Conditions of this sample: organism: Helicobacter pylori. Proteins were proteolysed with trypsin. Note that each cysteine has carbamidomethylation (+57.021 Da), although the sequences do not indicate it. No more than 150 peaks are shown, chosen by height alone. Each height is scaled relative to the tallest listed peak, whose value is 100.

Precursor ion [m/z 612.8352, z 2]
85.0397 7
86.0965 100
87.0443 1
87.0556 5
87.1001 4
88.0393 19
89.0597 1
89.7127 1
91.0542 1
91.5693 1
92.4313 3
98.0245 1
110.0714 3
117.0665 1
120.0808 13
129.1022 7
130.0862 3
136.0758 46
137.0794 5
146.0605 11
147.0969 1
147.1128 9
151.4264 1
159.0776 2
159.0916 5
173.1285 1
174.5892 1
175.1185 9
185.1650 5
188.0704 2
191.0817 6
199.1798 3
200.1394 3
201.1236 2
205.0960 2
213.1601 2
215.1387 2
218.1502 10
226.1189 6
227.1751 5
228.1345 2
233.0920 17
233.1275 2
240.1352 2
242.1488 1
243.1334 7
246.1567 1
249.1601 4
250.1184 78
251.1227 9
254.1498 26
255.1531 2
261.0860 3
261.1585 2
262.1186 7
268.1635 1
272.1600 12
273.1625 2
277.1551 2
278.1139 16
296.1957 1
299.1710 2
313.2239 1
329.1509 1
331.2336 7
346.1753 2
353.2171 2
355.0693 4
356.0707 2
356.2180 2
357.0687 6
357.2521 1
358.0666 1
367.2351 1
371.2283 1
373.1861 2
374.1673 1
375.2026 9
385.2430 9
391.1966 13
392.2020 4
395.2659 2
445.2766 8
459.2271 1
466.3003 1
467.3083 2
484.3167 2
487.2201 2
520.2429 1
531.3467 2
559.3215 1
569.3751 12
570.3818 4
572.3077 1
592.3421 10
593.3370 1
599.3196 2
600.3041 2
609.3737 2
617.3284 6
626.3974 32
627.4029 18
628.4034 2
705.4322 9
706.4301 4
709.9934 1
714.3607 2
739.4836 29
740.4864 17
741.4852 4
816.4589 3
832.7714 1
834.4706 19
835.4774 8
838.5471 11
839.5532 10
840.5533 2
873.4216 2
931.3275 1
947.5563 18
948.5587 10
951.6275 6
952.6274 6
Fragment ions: 147.1128 (y1) | 218.1502 (y2) | 331.2336 (y3) | 445.2766 (y4) | 592.3421 (y5) | 705.4322 (y6) | 353.2171 (y6²⁺) | 834.4706 (y7) | 947.5563 (y8) | 278.1139 (b2) | 391.1966 (b3) | 520.2429 (b4) | 129.1022 (y1-H2O) | 130.0862 (y1-NH3) | 200.1394 (y2-H2O) | 201.1236 (y2-NH3) | 313.2239 (y3-H2O) | 816.4589 (y7-H2O) | 261.0860 (b2-NH3) | 373.1861 (b3-H2O) | 374.1673 (b3-NH3) | 87.0556 (a1) | 250.1184 (a2) | 215.1387 (internal-LE-CO) | 228.1345 (internal-NL) | 243.1334 (internal-LE) | 249.1601 (internal-YL-CO) | 261.1585 (internal-LF) | 262.1186 (internal-FN) | 277.1551 (internal-YL) | 299.1710 (internal-NLA) | 356.2180 (internal-LEL) | 375.2026 (internal-LFN) | 86.0965 (immonium L/I) | 120.0808 (immonium F) | 136.0758 (immonium Y) | 87.1001 (immonium L/I iso1) | 137.0794 (immonium Y iso1) | 251.1227 (a2 iso1) | 392.2020 (b3 iso1) | 706.4301 (y6 iso1) | 835.4774 (y7 iso1) | 948.5587 (y8 iso1)
Top hit: NYLELFNLAK (0.99)
PTMs: none; Molecular formula: C58H89N13O16; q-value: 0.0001; Protein: Tryptophan biosynthesis protein TrpCF (trpC, O25867); Species: Helicobacter pylori; Precursor neutral mass: 1223.656 Da; Residues the ladder does not order: N1-Y2
Probably co-isolated: ASILVLGPLLAR, 2+, precursor 611.90. Ions: 159.0776 (b2) | 175.1185 (y1) | 246.1567 (y2) | 272.1600 (b3) | 385.2430 (b4) | 569.3751 (y5) | 626.3974 (y6) | 739.4836 (y7) | 838.5471 (y8)